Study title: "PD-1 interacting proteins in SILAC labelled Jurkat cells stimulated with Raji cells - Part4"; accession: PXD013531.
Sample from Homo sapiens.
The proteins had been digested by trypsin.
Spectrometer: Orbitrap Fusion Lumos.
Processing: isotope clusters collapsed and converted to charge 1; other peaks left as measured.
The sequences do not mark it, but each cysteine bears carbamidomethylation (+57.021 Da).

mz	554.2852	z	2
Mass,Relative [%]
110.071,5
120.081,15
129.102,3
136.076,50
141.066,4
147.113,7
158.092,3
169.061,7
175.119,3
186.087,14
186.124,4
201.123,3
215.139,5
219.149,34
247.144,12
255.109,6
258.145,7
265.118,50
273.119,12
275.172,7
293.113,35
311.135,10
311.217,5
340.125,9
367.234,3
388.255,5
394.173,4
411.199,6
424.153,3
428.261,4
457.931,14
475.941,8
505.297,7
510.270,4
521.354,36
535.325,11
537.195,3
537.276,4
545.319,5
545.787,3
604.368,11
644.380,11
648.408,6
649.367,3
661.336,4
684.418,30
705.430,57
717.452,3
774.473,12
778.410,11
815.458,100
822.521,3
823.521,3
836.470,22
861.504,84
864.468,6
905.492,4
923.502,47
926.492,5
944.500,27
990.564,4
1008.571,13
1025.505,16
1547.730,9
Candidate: YEMYPLGVK(+8.01)
Match confidence: 0.99
Mass error: -0.3 ppm; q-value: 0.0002; Protein match: D-beta-hydroxybutyrate dehydrogenase, mitochondrial (BDH1, Q02338); Location: 224-232; Protein's organism: Homo sapiens; Observed mass: 1106.556 Da; Order taken from the database: P5-L6, G7-K9
Fragment ions: 136.08 is immonium Y, 265.12 is a2, 293.11 is b2, 311.22 is y3, 367.23 is int(PLGV), 424.15 is b3, 521.35 is y5, 684.42 is y6, 815.46 is y7, 926.49 is y8-H2O, 944.50 is y8